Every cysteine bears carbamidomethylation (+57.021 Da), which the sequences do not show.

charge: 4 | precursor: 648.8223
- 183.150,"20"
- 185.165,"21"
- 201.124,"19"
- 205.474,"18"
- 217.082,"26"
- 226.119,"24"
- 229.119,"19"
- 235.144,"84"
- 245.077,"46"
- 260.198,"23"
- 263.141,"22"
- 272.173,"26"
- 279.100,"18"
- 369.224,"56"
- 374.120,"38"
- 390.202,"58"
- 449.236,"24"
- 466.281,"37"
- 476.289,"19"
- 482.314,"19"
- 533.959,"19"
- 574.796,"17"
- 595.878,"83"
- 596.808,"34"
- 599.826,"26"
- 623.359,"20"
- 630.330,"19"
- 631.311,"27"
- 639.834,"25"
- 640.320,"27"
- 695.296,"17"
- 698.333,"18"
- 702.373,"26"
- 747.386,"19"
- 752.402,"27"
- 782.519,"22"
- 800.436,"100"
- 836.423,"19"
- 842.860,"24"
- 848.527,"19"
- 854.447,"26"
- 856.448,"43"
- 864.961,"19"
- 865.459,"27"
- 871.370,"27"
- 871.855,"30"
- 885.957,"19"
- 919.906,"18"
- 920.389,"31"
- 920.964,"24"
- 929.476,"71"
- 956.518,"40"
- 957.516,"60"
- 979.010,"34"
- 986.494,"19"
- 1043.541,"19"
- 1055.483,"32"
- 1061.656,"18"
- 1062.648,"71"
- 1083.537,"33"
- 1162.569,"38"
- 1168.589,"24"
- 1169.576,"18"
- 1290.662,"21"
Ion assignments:
mz,ion
800.44,y_14++
235.14,a_2
929.48,y_16++
856.45,y_15-NH3++
374.12,internal DEE
1162.57,y_10
979.01,y_17++
865.46,y_15++ 13C
702.37,y_12++
920.96,y_16-NH3++
263.14,b_2
1290.66,y_11
533.96,y_14+++
864.96,y_15++
1043.54,y_18++
Putative IDs:
- VYDEEVEEPVLKAEAEKTEQEK: 90%
Molecular formula: C112H178N26O44 | Theoretical neutral mass: 2591.2490 Da | Error: +4.3 ppm | Backbone bonds with an ion: 9 of 21 | Observed mass: 2591.260 Da

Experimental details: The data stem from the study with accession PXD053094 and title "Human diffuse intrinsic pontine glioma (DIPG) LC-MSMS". Derived from Homo sapiens. Proteolytic enzyme: trypsin. How were the spectra acquired? On Q Exactive HF, using HCD.